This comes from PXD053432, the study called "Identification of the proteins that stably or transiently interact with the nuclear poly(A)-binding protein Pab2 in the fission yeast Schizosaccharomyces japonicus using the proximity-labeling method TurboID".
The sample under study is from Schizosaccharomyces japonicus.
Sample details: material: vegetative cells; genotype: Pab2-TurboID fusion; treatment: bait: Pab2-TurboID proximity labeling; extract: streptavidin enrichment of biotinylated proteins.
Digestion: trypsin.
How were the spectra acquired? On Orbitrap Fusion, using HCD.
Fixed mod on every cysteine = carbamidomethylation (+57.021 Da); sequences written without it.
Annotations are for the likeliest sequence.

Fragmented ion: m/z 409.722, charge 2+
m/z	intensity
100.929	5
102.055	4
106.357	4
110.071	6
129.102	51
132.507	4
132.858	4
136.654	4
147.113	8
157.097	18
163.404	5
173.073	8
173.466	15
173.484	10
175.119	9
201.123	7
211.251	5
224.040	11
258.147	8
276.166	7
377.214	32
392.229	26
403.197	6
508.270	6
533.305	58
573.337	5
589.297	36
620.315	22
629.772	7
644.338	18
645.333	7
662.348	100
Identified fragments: 102.055 [Imm-E], 129.102 [a2], 157.097 [b2], 175.119 [y1], 201.123 [internal VT], 258.147 [a3], 276.166 [y2], 377.214 [y3], 533.305 [y5], 644.338 [y6-H2O], 662.348 [y6]
Putative IDs:
#1 GVEGVTTR | 0.99
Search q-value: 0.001
Order not fixed by the main ion series: G1-V2, G4-V5